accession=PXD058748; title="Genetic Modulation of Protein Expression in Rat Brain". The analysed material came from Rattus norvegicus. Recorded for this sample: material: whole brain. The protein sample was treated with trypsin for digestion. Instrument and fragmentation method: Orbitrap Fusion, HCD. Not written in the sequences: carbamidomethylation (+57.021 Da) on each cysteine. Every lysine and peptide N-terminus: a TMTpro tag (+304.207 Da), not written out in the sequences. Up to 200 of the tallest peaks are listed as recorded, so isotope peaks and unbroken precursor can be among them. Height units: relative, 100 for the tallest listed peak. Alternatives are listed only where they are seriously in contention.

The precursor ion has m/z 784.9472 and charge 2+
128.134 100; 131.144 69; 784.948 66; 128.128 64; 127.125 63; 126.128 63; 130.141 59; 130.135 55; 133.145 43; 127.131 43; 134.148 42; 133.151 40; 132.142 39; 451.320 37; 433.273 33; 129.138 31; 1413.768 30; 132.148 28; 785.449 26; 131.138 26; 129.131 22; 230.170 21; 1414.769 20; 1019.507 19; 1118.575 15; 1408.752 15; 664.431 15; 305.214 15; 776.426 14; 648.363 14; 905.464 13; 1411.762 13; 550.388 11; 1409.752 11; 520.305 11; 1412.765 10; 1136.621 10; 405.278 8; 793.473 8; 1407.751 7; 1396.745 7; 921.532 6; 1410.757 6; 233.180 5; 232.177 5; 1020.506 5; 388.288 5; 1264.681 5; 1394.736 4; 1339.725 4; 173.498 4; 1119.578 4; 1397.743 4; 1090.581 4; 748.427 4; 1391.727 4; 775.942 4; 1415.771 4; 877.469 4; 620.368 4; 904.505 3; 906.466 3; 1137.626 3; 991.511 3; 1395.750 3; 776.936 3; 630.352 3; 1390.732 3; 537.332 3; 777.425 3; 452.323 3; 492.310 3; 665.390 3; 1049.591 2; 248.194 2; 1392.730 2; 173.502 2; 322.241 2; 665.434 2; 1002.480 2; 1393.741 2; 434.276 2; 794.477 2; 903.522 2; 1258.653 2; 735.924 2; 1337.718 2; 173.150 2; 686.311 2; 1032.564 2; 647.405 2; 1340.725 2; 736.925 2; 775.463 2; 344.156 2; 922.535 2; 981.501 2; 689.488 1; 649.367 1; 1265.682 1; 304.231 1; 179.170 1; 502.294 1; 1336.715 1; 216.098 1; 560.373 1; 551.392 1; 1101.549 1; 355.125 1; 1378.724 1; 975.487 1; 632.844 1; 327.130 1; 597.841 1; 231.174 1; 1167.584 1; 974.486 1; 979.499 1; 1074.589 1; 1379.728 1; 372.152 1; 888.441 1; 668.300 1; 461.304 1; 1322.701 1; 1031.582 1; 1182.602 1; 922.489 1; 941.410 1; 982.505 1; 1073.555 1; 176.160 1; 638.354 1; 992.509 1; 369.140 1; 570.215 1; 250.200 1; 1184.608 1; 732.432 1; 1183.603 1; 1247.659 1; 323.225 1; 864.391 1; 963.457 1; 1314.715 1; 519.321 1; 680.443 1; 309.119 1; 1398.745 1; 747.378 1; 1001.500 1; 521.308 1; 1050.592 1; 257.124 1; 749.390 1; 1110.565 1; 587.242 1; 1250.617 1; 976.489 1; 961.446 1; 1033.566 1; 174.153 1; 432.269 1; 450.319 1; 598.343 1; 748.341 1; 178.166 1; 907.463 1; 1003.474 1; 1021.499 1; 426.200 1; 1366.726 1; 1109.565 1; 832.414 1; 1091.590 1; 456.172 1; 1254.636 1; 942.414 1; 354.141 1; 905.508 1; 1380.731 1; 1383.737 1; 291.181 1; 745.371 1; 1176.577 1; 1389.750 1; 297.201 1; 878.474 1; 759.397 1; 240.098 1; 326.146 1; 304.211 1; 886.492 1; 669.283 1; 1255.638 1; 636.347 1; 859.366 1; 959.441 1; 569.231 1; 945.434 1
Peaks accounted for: 451.320: y1 +K, 550.388: y2 +V, 664.431: y3 +N, 793.473: y4 +E, 921.532: y5 +Q, 1049.591: y6 +Q, 1136.621: y7 +S, 433.273: b1 +Q, 520.305: b2 +S, 648.363: b3 +Q, 776.426: b4 +Q, 905.464: b5 +E, 1019.507: b6 +N, 1118.575: b7 +V, 647.405: y3-NH3, 775.463: y4-H2O, 903.522: y5-H2O, 904.505: y5-NH3, 1031.582: y6-H2O, 1032.564: y6-NH3, 502.294: b2-H2O, 630.352: b3-H2O, 759.397: b4-NH3, 888.441: b5-NH3, 1001.500: b6-H2O, 1002.480: b6-NH3, 1101.549: b7-NH3, 405.278: a1, 492.310: a2, 620.368: a3, 748.427: a4, 877.469: a5, 991.511: a6, 1090.581: a7, 775.942: p-H2O++, 784.948: p++, 216.098: internal SQ, 257.124: internal QQ, 326.146: internal SQQ-H2O, 344.156: internal SQQ, 354.141: internal QEN-H2O, 372.152: internal QEN, 305.214: intact tag, 126.128: reporter ion, 127.125: reporter ion, 127.131: reporter ion, 128.128: reporter ion, 128.134: reporter ion, 129.131: reporter ion, 129.138: reporter ion, 130.135: reporter ion, 130.141: reporter ion, 131.138: reporter ion, 131.144: reporter ion, 132.142: reporter ion, 132.148: reporter ion, 133.145: reporter ion, 133.151: reporter ion, 134.148: reporter ion, 434.276: b1 isotope, 452.323: y1 isotope, 521.308: b2 isotope, 551.392: y2 isotope, 649.367: b3 isotope, 665.434: y3 isotope, 777.425: b4 isotope, 785.449: p++ isotope, 794.477: y4 isotope, 878.474: a5 isotope, 905.508: y5-NH3 isotope, 906.466: b5 isotope, 907.463: b5 2nd isotope, 922.535: y5 isotope, 992.509: a6 isotope, 1020.506: b6 isotope, 1033.566: y6-NH3 isotope, 1050.592: y6 isotope, 1091.590: a7 isotope, 1119.578: b7 isotope, 1137.626: y7 isotope
Proposed sequence: QSQQENVK
Posterior probability: 99%
Lower-ranked matches: none found
PTMs: only the fixed ones
Molecular formula: C54[13C]14H115N15[15N]4O22
Calculated mass: 1567.8815 Da
Mass error: -1.1 ppm
Bond coverage: 7 of 7
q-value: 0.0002
Organism: Rattus norvegicus
Neutral mass: 1567.880 Da
Residues the ladder does not order: none